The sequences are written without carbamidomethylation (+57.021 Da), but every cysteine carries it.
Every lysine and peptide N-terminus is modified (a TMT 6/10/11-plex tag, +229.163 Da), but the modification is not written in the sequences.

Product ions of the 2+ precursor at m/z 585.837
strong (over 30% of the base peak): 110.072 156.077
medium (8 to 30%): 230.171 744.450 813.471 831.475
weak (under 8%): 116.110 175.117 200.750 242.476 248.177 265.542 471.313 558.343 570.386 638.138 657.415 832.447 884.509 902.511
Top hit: LQSVSSAIH
Est. probability: 99%
Mods: only the fixed ones | Molecular formula: C48[13C]4H88N13[15N]O16 | Organism: Homo sapiens | Specificity: one end was not made by the enzyme | Residues whose order the peaks leave open: L1-Q2
Assignments: 156.077: y1, 471.313: b2, 558.343: b3, 657.415: b4, 744.450: b5, 831.475: b6, 902.511: b7, 813.471: b6-H2O, 884.509: b7-H2O, 110.072: imm H, 230.171: tag ion

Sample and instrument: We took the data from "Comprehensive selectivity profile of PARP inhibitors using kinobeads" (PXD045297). In terms of species, the sample is from Homo sapiens. Experimental condition: material: lysate mix of HEK293, K-562, HepG2 cells and placenta; method: kinobeads pull-down, TMT labelled. Digested with trypsin.